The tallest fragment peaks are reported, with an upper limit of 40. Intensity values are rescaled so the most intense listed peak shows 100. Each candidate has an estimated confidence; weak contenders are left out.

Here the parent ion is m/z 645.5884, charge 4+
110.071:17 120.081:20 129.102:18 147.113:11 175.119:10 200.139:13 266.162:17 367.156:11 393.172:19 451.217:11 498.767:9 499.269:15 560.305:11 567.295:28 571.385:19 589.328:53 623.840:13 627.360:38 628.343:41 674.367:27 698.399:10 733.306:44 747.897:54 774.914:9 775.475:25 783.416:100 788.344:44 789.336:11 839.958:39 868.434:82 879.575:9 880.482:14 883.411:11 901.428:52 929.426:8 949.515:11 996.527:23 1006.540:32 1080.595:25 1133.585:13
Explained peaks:
y1+: 175.12
y7+: 868.43
y8+: 996.53
y8++: 498.77
y9+: 1133.59
y9++: 567.30
y10++: 623.84
y11++: 674.37
y12++: 747.90
y13++: 783.42
y14++: 839.96
y14+++: 560.31
b7+: 788.34
b8+: 901.43
b8++: 451.22
b8-H2O+: 883.41
internal HK: 266.16
internal FTLH: 499.27
Imm-H: 110.07
Imm-F: 120.08
Possible identities:
1. NTKDAEELIAFTLHKPTQGFYR (90%)
Molecular formula: C117H179N31O35 | Calculated monoisotopic mass: 2578.3180 Da | Precursor mass error: +2.5 ppm | Matched intensity: 59% | Protein: Heat shock protein 70 (Celly_2124, F0REX0) | Protein's organism: Cellulophaga lytica | Neutral mass: 2578.324 Da

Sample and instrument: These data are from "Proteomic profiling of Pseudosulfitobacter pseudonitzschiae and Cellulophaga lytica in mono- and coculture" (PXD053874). Species listed for the study: Cellulophaga lytica and Pseudosulfitobacter pseudonitzschiae. The study examines how coculture on agar affects the proteomes of the marine bacteria Pseudosulfitobacter pseudonitzschiae SW and Cellulophaga lytica PlyA2, which interact through microbial hitchhiking. Monocultures of each strain and cocultures were grown on rich marine agar, with four biological replicate plates per condition, and analysed by label-free shotgun proteomics. Cells harvested from RMAR agar plates, lysed in SDS/DTT buffer by sonication, digested using protein aggregation capture on microparticles; nano-LC (nLC1000) Orbitrap Exploris 480 data-dependent MS/MS, label-free quantification with MaxQuant. The sample: material: cells from agar colonies; medium: RMAR agar (1.2% agar). Enzyme: trypsin. Measured on Orbitrap Exploris 480 (HCD).